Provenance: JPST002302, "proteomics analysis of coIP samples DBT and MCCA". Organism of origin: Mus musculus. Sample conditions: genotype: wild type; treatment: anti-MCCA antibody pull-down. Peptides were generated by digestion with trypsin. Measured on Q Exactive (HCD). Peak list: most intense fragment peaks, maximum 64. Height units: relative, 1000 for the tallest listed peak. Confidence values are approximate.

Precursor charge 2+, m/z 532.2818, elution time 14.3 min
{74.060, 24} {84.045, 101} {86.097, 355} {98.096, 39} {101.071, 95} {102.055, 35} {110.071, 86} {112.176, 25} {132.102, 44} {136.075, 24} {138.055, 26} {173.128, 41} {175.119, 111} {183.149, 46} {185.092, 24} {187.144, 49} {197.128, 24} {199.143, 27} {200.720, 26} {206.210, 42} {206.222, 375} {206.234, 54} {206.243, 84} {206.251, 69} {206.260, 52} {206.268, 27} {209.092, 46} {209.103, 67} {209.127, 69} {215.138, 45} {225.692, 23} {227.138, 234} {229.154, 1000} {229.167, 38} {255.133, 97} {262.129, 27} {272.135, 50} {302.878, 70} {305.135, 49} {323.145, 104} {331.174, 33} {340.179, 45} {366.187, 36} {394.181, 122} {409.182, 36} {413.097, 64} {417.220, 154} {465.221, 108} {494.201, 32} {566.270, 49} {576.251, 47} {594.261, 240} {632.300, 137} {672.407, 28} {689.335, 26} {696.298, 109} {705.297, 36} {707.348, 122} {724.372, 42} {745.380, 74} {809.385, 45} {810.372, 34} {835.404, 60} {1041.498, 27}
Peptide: GQHAAEIQPL [high]
Elemental formula: C46H74N14O15; Calculated monoisotopic mass: 1062.5458 Da; Error: +3.0 ppm; Share of listed intensity explained: 50%; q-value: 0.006; Species: Mus musculus; Measured neutral mass: 1062.549 Da; Residues whose order the peaks leave open: G1-H3
Annotated peaks:
Imm-E-H2O	84.045
Imm-L/I	86.097
Imm-Q	101.071
Imm-E	102.055
Imm-H	110.071
y1	132.102
int HA	209.103
y2	229.154
b3-H2O	305.135
b3	323.145
a4	366.187
b4	394.181
int HAAE	409.182
b5	465.221
a6	566.270
b6-H2O	576.251
b6	594.261
b7-H2O	689.335
b7	707.348
b8	835.404